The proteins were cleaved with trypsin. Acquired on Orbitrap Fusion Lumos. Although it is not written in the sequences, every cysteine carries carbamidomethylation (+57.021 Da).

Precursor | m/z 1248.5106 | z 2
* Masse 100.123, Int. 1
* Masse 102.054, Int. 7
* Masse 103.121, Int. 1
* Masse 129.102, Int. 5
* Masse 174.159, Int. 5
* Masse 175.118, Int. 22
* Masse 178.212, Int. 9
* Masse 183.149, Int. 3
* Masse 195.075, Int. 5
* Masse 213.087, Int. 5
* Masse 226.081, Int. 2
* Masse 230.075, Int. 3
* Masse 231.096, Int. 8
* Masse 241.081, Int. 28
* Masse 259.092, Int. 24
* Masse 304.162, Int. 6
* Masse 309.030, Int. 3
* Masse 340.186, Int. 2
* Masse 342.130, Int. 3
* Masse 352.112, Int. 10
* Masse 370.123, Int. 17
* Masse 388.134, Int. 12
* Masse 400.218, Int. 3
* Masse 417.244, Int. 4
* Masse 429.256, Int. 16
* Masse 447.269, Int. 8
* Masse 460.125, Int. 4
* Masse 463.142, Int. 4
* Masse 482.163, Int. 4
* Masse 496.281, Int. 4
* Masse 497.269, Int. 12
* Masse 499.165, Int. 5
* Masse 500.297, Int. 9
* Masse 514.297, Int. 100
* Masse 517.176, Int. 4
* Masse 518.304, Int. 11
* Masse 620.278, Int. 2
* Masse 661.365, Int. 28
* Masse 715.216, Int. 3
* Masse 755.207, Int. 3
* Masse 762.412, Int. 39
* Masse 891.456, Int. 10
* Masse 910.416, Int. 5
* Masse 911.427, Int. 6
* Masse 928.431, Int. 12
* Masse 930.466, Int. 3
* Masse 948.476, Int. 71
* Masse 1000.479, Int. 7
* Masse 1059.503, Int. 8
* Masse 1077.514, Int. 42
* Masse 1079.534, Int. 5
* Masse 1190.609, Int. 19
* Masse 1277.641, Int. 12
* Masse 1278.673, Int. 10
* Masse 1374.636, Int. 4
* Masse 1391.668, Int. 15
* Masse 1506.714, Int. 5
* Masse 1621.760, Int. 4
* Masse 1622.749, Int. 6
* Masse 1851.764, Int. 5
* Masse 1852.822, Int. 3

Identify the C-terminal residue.
Arginine, R.

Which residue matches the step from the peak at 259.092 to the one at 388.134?
Between the peaks lies a gap of 129.042, matching glutamate (E), for which the residue mass is 129.043.

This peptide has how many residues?
Length: 21 residues.

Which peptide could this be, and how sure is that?
1) EEEEENDDDNSLEGETFPLER [very high]

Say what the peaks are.
514.297: y4 | 948.476: y8 | 1077.514: y9 | 762.412: y6 | 241.081: b2-H2O | 661.365: y5 | 259.092: b2 | 175.118: y1 | 1190.609: y10 | 370.123: b3-H2O | 1391.668: y12 | 388.134: b3 | 497.269: y4-NH3 | 1277.641: y11 | 891.456: y7 | 1059.503: y9-H2O | 231.096: a2 | 102.054: a1 | 304.162: y2 | 499.165: b4-H2O | 1506.714: y13 | 496.281: y4-H2O | 417.244: y3 | 517.176: b4 | 930.466: y8-H2O | 230.075: int(ND) | 400.218: y3-NH3 | 340.186: int(PLE)

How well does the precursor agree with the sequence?
The error is -1.2 ppm relative to the theoretical m/z of 1248.5121.

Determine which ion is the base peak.
m/z 514.297 is due to y4, that is, the last 4 residues (PLER), charge 1+.

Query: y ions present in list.
y1, y2, y3, y4, y5, y6, y7, y8, y9, y10, y11, y12 and y13.